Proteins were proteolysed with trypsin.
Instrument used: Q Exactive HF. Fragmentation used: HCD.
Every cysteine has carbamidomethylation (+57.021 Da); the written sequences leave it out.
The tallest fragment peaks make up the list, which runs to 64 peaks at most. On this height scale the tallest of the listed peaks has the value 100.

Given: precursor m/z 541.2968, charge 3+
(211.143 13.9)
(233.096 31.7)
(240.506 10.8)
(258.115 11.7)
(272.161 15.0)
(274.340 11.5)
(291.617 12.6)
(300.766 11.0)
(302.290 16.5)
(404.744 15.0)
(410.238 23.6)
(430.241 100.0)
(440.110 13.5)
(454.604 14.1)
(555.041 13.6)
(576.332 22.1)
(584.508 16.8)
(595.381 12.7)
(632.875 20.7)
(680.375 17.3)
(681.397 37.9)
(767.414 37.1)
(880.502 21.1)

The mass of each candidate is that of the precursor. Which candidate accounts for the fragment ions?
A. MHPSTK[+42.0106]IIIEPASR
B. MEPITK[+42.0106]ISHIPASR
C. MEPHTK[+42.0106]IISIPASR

The answer is B, MEPITK[+42.0106]ISHIPASR.

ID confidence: 99%
Explained peaks: 430.241 y4 | 681.397 y12++ | 767.414 y7 | 233.096 a2 | 576.332 y10++ | 880.502 y8 | 632.875 y11++ | 680.375 y6 | 272.161 y5++ | 454.604 y12+++ | 211.143 int. PI | 595.381 int. PITK[+42.0106]I